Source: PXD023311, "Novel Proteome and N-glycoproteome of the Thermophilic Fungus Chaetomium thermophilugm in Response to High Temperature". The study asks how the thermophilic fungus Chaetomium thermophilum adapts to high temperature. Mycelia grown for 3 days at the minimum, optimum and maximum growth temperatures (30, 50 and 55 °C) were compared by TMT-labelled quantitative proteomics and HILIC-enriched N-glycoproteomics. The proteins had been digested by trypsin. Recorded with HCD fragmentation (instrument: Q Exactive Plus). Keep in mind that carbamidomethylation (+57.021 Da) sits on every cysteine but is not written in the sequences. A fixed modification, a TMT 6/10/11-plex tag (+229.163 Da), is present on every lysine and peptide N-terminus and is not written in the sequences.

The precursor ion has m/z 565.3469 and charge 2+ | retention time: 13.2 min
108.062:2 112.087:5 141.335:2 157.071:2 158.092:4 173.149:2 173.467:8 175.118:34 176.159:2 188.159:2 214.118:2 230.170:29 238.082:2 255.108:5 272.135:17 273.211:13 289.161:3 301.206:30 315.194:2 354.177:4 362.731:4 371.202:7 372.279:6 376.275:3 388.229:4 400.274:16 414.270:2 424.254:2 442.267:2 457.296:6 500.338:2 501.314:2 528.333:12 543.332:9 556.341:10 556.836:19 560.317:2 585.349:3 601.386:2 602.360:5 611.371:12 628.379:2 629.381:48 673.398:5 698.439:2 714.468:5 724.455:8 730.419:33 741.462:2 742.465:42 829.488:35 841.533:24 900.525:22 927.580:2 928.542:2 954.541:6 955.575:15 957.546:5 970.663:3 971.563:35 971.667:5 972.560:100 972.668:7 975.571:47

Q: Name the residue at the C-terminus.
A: Arginine, i.e. R.

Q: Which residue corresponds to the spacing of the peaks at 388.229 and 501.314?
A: The gap equals 113.085 and corresponds to leucine or isoleucine (L/I), which has a residue mass of 113.084.

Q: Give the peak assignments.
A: 112.087 -> immonium R-NH3 | 158.092 -> y1-NH3 | 175.118 -> y1 | 214.118 -> internal VN | 230.170 -> intact tag | 272.135 -> y2-NH3 | 273.211 -> a1 | 289.161 -> y2 | 301.206 -> b1 | 371.202 -> y3-NH3 | 372.279 -> a2 | 388.229 -> y3 | 400.274 -> b2 | 457.296 -> b3 | 500.338 -> a4 | 501.314 -> y4 | 528.333 -> b4 | 556.341 -> p-H2O^2 | 556.836 -> p-NH3^2 | 601.386 -> a5 | 602.360 -> y5 | 611.371 -> b5-H2O | 629.381 -> b5 | 673.398 -> y6 | 714.468 -> a6 | 724.455 -> b6-H2O | 730.419 -> y7 | 742.465 -> b6 | 829.488 -> y8 | 841.533 -> b7 | 927.580 -> a8 | 955.575 -> b8

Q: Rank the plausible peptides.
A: AVGATIVNR - 99%

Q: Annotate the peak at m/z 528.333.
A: m/z 528.333 is labelled b4, which refers to the first 4 residues (AVGA), charge 1+.

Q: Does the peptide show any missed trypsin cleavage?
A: No missed sites.